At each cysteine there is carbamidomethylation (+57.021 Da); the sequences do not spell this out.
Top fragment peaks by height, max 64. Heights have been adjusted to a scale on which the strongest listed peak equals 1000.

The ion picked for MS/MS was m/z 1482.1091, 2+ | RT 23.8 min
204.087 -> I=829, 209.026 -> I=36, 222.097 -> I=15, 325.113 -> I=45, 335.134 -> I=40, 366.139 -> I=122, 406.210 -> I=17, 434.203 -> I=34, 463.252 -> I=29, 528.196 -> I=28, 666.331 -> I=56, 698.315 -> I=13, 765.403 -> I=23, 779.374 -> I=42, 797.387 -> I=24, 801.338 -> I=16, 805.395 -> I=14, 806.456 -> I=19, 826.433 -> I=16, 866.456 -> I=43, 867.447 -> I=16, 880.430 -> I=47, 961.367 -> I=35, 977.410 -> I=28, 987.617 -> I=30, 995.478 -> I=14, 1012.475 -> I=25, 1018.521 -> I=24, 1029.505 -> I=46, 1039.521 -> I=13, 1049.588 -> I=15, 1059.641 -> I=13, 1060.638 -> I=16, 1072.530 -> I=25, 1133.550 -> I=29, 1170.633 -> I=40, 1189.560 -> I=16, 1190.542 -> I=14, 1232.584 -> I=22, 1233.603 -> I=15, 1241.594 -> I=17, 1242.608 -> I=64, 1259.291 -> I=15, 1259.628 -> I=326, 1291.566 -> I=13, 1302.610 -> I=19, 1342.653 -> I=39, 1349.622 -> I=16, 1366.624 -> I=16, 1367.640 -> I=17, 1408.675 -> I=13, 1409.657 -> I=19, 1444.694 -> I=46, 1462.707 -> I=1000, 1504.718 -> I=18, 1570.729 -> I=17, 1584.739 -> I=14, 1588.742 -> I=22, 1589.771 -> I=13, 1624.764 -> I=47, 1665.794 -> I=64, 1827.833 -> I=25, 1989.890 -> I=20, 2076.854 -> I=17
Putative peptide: GYNVYTVN[Glycan:HexNAc2Hex8]TTK with an M+1 precursor (confidence 90%)
Modifications: an N-glycan of composition HexNAc2Hex8 on N8; Elemental formula: C120H192N16O69; Theoretical neutral mass: 2961.2007 Da; Explained intensity: 69%; Bond coverage: 5 of 10; Observed mass: 2962.204 Da (M+1 peak)
Peak assignments: 204.087 oxonium HexNAc, 335.134 b3, 366.139 oxonium HexHexNAc, 406.210 a4, 434.203 b4, 463.252 y4, 528.196 oxonium Hex2HexNAc, 698.315 b6, 779.374 b7-H2O, 797.387 b7, 826.433 y7, 1012.475 b9, 1259.628 Y0, 1462.707 Y1, 1665.794 Y2, 1827.833 Y3, 1989.890 Y4

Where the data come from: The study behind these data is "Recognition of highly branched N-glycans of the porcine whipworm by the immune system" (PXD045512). This sample is of Trichuris suis origin. Peptides were produced with trypsin as the protease. Spectra from Q Exactive.